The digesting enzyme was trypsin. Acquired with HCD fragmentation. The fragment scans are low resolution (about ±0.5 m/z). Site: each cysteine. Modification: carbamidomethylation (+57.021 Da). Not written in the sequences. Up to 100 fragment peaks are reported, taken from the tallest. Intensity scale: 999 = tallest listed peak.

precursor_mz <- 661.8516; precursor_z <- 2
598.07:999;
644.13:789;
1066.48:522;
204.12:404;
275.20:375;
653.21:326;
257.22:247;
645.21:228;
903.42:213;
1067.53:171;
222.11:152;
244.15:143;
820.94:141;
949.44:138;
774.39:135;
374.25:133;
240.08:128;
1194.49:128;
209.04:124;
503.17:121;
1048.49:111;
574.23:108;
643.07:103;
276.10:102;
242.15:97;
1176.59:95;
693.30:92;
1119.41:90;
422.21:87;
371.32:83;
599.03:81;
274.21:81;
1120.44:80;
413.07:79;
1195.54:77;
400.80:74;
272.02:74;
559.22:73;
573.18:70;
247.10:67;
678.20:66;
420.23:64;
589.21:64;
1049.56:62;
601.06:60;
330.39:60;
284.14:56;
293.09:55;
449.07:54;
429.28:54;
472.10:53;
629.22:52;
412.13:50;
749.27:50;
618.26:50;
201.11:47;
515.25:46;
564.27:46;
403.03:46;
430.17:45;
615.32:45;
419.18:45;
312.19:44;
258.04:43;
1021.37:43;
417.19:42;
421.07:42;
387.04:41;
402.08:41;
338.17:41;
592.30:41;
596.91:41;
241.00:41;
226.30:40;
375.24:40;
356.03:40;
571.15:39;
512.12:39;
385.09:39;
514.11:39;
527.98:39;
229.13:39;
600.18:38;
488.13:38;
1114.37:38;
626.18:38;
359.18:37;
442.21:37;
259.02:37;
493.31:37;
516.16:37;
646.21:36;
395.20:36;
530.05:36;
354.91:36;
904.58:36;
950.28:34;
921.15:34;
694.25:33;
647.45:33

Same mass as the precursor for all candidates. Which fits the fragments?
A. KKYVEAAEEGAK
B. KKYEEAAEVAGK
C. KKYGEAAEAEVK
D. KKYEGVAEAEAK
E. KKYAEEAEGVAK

B

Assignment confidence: confident, 99%
Interpreted peaks:
204.12 y2
229.13 a2
240.08 b2-NH3
257.22 b2
275.20 y3
374.25 y4
375.24 y4 iso1
420.23 b3
503.17 y5
574.23 y6
598.07 y11++
653.21 parent-H2O++
749.27 b6
774.39 y8
903.42 y9
904.58 y9 iso1
949.44 b8
950.28 b8 iso1
1048.49 b9
1049.56 b9 iso1
1066.48 y10
1067.53 y10 iso1
1119.41 b10
1120.44 b10 iso1
1176.59 b11
1194.49 y11
1195.54 y11 iso1